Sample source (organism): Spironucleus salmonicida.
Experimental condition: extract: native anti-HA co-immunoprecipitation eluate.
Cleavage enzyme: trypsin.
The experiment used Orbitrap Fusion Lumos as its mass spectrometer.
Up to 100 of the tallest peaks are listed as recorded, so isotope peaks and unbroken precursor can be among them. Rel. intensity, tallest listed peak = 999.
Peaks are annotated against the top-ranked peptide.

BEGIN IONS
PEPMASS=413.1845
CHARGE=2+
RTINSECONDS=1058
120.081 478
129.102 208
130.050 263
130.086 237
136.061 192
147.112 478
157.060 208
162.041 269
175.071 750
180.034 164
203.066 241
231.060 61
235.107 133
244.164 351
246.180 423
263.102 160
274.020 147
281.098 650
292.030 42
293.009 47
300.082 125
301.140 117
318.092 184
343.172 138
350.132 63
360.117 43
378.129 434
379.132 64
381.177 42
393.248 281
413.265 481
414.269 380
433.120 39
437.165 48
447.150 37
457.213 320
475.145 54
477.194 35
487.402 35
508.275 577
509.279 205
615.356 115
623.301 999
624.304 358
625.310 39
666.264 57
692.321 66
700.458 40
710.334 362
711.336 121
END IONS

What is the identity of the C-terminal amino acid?
K, lysine.

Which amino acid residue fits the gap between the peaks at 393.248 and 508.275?
Taking the difference yields 115.027, in agreement with aspartate (D), residue mass 115.027.

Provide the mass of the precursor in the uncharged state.
It is 824.354 Da, since (m/z − 1.00728) × 2 gives that value.

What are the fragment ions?
147.112: y1 +K
246.180: y2 +V
393.248: y3 +F
508.275: y4 +D
623.301: y5 +D
710.334: y6 +S
203.066: b2 +DS
318.092: b3 +D
433.120: b4 +D
129.102: y1-18
130.086: y1-17
692.321: y6-18
300.082: b3-18
175.071: a2
231.060: internal-DD
235.107: internal-DF-28
263.102: internal-DF
378.129: internal-DDF
477.194: internal-DDFV
120.081: Imm-F
379.132: internal-DDF isotope
509.279: y4 isotope
624.304: y5 isotope
625.310: y5 2nd isotope
711.336: y6 isotope

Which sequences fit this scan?
DSDDFVK
Match probability: 99%